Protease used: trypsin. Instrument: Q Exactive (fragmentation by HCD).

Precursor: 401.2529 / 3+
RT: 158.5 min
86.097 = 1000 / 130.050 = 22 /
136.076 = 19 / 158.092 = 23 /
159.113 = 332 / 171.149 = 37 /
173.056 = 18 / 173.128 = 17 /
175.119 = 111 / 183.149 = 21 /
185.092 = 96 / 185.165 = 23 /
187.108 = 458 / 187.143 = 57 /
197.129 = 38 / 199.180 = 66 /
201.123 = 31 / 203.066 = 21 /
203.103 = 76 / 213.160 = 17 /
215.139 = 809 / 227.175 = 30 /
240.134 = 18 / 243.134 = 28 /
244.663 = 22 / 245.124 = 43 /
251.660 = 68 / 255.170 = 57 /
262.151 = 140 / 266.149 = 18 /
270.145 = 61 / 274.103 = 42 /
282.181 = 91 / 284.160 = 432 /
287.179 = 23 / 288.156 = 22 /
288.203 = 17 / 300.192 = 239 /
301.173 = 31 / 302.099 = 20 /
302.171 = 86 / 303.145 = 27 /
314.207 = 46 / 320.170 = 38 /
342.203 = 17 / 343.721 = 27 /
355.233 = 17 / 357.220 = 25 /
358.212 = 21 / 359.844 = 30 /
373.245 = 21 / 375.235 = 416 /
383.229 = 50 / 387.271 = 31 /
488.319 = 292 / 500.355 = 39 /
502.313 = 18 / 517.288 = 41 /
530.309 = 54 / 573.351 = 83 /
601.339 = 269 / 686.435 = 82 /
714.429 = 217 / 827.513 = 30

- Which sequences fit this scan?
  {"YRPLALLLSR": "confident, 99%"}

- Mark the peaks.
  [(175.119, "y1"), (262.151, "y2"), (375.235, "y3"), (488.319, "y4"), (244.663, "y4^2+"), (320.170, "b2"), (530.309, "b4"), (301.173, "b5^2+"), (714.429, "b6"), (827.513, "b7"), (158.092, "y1-NH3"), (245.124, "y2-NH3"), (357.220, "y3-H2O"), (358.212, "y3-NH3"), (303.145, "b2-NH3"), (502.313, "a4"), (686.435, "a6"), (173.128, "int(LS-CO)"), (199.180, "int(LL-CO)"), (201.123, "int(LS)"), (227.175, "int(LL)"), (282.181, "int(PLA)"), (314.207, "int(LLS)"), (86.097, "imm L/I"), (136.076, "imm Y")]